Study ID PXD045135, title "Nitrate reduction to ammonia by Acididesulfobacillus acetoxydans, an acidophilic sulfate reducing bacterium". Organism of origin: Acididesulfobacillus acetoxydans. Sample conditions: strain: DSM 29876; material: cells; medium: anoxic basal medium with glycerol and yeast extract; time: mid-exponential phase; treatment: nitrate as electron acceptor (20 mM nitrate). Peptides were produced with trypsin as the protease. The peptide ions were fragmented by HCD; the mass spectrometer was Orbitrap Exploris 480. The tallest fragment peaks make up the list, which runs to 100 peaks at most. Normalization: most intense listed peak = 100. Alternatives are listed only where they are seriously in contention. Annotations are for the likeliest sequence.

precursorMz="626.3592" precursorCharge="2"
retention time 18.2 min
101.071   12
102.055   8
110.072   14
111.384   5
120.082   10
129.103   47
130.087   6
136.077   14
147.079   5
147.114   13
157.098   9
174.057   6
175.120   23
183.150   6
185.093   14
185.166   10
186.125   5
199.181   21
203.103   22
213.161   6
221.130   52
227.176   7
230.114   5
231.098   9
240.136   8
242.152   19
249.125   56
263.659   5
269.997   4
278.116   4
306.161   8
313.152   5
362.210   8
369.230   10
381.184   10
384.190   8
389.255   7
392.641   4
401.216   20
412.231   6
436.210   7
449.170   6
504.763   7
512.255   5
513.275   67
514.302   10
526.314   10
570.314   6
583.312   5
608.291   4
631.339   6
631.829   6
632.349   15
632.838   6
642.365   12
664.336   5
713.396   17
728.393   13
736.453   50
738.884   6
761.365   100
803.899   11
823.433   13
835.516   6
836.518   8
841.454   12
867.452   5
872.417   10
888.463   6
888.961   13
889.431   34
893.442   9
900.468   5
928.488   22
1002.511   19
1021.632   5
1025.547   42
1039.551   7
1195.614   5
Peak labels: y1+ +R 175.120 | y3+ +PE 401.216 | y4+ +I 514.302 | y5+ +Q 642.365 | y6+ +A 713.396 | y7+ +Q 841.454 | y8+ +S 928.488 | y9+ +P 1025.547 | y9++ 513.275 | b2+ +LL 227.176 | y3-NH3+ 384.190 | y7-H2O++ 412.231 | y9-NH3++ 504.763 | a2+ 199.181 | internal PSQ 313.152 | Imm-Q 101.071 | Imm-E 102.055
Hits:
1. LLPSQAQIPER (near certain)
Chemical formula: C55H94N16O17
Theoretical neutral mass: 1250.6983 Da
Intensity explained: 27%
Bonds covered: 8 of 10
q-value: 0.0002
Source protein: endopeptidase La (DEACI_0412, A0A8S0WL26)
Observed mass: 1250.704 Da
Order not shown by the fragments: P9-E10